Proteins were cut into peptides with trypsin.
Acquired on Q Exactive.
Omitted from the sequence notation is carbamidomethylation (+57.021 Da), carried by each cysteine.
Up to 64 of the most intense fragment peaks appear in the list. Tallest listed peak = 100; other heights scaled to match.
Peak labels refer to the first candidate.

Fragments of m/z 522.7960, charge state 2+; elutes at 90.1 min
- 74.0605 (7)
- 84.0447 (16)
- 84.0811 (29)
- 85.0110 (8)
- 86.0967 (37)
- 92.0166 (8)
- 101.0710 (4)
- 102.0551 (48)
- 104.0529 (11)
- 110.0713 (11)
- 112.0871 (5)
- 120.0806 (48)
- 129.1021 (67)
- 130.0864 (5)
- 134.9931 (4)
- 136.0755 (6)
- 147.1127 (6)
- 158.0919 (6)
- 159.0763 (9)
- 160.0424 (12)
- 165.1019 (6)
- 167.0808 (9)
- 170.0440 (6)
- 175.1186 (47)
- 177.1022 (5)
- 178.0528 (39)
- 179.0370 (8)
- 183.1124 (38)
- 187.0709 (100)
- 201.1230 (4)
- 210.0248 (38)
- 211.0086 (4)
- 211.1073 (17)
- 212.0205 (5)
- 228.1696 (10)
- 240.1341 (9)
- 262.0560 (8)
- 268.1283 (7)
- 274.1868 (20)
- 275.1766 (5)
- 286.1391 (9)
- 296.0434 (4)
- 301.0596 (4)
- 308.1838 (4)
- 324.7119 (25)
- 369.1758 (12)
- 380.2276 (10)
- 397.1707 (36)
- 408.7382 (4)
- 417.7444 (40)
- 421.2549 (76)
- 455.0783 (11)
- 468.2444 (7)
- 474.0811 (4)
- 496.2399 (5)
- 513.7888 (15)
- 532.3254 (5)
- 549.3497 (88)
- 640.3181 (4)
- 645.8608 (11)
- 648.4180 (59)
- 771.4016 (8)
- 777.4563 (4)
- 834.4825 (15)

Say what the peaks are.
ion	m/z
y_1	175.1186
y_2	274.1868
y_3	421.2549
y_4	549.3497
y_4²⁺	275.1766
y_5	648.4180
y_5²⁺	324.7119
y_6	777.4563
y_7	834.4825
y_7²⁺	417.7444
b_2	211.1073
b_3	268.1283
b_4	397.1707
b_5	496.2399
b_7	771.4016
y_1-NH3	158.0919
y_4-NH3	532.3254
y_6-H2O²⁺	380.2276
y_7-H2O²⁺	408.7382
a_1	84.0447
a_2	183.1124
a_3	240.1341
a_4	369.1758
a_5	468.2444
parent-H2O²⁺	513.7888
int. GE-CO	159.0763
int. GE	187.0709
int. VK	228.1696
int. VGE	286.1391
imm. K-NH3	84.0811
imm. Q	101.0710
imm. E	102.0551
imm. R-NH3	112.0871
imm. F	120.0806

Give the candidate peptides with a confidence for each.
(pyro)-QVGEVKFVR
Assignment confidence: 99%

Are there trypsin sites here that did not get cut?
1 left uncut: after K6.